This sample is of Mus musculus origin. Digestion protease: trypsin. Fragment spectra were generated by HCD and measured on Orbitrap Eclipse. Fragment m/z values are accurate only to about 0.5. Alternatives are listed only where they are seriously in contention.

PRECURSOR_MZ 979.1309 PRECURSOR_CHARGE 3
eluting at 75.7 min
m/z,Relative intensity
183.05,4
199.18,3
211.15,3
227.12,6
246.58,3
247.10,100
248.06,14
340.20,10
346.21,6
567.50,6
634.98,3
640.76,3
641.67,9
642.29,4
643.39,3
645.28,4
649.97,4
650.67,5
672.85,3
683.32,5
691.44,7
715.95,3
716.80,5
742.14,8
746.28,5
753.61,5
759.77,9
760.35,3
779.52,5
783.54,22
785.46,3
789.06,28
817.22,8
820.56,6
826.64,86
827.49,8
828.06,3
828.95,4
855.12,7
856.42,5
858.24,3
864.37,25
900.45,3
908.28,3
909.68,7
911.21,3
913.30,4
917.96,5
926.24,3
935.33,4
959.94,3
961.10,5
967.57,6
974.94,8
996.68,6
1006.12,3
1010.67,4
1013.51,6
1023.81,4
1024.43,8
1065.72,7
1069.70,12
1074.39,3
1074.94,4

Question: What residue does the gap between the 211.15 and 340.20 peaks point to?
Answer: With a residue mass of 129.04, glutamate (E) matches the gap of 129.05.

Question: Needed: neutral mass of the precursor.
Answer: With 1.00728 as the proton mass, (m/z − 1.00728) × 3 = 2934.371 Da.

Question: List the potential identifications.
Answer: {"IPEINSSDMSAHVTSPSGHVTEAEIVPM": "99%"}

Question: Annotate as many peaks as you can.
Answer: 247.10 y2; 346.21 y3; 211.15 b2; 340.20 b3; 856.42 b8; 641.67 b12++; 785.46 b15++; 1024.43 b20++; 759.77 b22+++; 783.54 b23+++; 826.64 b24+++; 864.37 b25+++

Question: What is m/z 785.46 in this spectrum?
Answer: What appears at m/z 785.46 is b15++, namely the first 15 residues (IPEINSSDMSAHVTS), charge 2+.